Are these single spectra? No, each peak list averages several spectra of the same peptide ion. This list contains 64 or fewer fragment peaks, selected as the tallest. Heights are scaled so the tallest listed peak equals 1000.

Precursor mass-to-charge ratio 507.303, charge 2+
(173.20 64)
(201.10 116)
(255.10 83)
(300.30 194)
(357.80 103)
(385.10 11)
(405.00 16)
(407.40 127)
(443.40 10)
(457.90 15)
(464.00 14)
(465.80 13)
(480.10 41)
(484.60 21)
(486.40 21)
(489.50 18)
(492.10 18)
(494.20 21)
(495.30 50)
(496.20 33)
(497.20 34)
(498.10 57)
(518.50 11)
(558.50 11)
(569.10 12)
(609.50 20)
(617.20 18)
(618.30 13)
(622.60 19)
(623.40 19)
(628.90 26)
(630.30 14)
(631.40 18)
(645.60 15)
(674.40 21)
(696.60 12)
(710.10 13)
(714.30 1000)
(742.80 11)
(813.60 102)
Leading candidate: SLVPVLTER (confidence 99%)
Elemental formula: C45H80N12O14; Bond coverage: 2 of 8; Protein's organism: Schizosaccharomyces pombe
Fragment annotation: 173.20 = a2, 201.10 = b2, 300.30 = b3, 357.80 = y6++, 407.40 = y7++, 714.30 = y6, 813.60 = y7

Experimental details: The analysed material came from Schizosaccharomyces pombe. The fragments were produced by CID. Expect fragment mass errors of up to 0.5 m/z.